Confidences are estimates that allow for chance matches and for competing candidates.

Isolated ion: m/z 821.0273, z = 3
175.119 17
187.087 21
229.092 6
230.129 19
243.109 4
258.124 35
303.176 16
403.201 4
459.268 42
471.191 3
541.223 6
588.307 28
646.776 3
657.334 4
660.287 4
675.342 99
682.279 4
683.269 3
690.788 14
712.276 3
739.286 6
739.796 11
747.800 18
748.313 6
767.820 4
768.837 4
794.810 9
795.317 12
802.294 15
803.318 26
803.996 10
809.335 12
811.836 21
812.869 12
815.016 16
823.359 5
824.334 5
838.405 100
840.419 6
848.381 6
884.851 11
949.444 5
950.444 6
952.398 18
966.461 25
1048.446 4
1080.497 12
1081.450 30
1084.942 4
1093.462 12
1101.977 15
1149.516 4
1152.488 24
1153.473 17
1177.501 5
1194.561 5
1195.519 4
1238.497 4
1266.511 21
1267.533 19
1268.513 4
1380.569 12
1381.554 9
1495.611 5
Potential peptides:
- AWMDRYEEANNNQYSEGVQR picked at isotope +1	probable
Chemical formula: C103H150N32O37S; Matched intensity: 76%; Source protein: Inactive histone-lysine N-methyltransferase 2E (KMT2E, Q8IZD2); Protein's organism: Homo sapiens; Precursor neutral mass: 2460.060 Da (M+1 peak); Order taken from the database: A1-W2, M3-R5, G17-V18
Ion assignments: y1 (175.119), int(NN) (229.092), a2 (230.129), int(NQ) (243.109), b2 (258.124), y2 (303.176), y4 (459.268), int(NNNQ) (471.191), b8++ (541.223), y5 (588.307), y6-H2O (657.334), b5 (660.287), y6 (675.342), b11-NH3++ (682.279), b11++ (690.788), b12-NH3++ (739.286), b12++ (747.800), b13-NH3++ (803.318), b13++ (811.836), precursor-NH3+++ (815.016), b6 (823.359), y7 (838.405), b14-NH3++ (884.851), y8-NH3 (949.444), y8-NH3 M+1 (950.444), b7 (952.398), y8 (966.461), y9 (1080.497), b8 (1081.450), y18-NH3++ (1093.462), y18++ (1101.977), b9 (1152.488), y10-NH3 (1177.501), y10 (1194.561), b10 (1266.511), b11 (1380.569)

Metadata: This one is from Homo sapiens. Recorded for this sample: strain: U2OS; extract: His10-SUMO-2 conjugate purification (denaturing). Proteolysis: trypsin. The spectra were recorded with HCD fragmentation.